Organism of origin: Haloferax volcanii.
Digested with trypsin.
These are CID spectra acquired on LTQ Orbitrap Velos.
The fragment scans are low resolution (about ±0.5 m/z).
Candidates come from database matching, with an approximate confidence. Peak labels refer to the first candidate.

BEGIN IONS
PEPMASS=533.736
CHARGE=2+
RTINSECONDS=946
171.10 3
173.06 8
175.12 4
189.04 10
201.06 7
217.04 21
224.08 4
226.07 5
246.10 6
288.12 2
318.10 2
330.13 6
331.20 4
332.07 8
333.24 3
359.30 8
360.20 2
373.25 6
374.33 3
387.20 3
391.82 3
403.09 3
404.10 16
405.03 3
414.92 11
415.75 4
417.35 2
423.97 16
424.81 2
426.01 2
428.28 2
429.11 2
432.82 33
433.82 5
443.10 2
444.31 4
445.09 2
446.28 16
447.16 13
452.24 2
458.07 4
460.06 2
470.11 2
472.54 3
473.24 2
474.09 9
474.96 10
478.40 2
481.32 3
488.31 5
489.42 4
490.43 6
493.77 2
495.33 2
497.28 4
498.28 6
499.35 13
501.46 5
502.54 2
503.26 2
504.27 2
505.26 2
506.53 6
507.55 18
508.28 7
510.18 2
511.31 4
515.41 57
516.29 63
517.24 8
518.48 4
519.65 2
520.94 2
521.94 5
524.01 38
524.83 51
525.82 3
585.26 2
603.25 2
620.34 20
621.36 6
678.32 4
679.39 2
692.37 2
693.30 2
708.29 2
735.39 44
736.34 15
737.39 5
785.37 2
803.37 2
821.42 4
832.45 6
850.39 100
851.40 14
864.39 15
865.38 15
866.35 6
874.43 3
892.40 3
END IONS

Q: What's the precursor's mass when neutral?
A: The m/z less the proton mass (1.00728), all multiplied by 2, is 1065.457 Da.

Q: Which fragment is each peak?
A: y8 850.39; y5-NH3 or b5-H2O 516.29; parent-H2O++ 524.83; y7 735.39; b2 217.04; y6 620.34; y4 446.28; a9 864.39; y7 13C 736.34; y8 13C 851.40; b4 447.16; a2 189.04; y3 359.30; b3 332.07; y2 246.10; y6 13C 621.36; y8-H2O 832.45; y1 175.12; b8 821.42; b9 892.40; b9-H2O 874.43; b4-H2O 429.11; y4-H2O 428.28; b7 708.29; y3 13C 360.20

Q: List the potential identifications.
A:
- SEDDSSSLAR (prob. 0.99)

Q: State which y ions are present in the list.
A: y1, y2, y3, y4, y6, y7 and y8.

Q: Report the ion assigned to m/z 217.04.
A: m/z 217.04 is labelled b2, which refers to the first 2 residues (SE), charge 1+.